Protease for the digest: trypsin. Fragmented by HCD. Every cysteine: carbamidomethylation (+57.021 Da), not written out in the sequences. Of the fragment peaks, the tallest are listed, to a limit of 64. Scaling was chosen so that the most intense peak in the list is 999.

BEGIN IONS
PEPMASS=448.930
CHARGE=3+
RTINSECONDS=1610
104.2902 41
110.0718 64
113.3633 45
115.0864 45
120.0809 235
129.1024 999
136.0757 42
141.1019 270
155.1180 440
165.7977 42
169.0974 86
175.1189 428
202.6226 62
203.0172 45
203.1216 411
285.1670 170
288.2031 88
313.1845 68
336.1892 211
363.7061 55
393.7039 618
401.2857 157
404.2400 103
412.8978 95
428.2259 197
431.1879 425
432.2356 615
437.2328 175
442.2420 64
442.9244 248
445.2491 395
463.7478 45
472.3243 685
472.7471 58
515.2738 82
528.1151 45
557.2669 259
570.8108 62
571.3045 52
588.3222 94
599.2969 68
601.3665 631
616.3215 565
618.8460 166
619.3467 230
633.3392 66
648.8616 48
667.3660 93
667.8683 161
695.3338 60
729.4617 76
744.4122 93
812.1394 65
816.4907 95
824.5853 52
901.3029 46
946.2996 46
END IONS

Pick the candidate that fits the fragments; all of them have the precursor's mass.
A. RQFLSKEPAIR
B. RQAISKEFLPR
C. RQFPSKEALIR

C fits best. Number of matched b and y ions: 5 for A, 2 for B and 13 for C.

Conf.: 0.99
Peak identities: 175.1189: y1 | 288.2031: y2 | 401.2857: y3 | 472.3243: y4 | 601.3665: y5 | 729.4617: y6 | 816.4907: y7 | 285.1670: b2 | 432.2356: b3 | 616.3215: b5 | 744.4122: b6 | 437.2328: b7(2+) | 472.7471: b8(2+) | 599.2969: b5-NH3 | 363.7061: b6-H2O(2+) | 428.2259: b7-H2O(2+) | 463.7478: b8-H2O(2+) | 404.2400: a3 | 588.3222: a5 | 442.9244: precursor-H2O(3+) | 313.1845: int. PSK | 120.0809: immonium F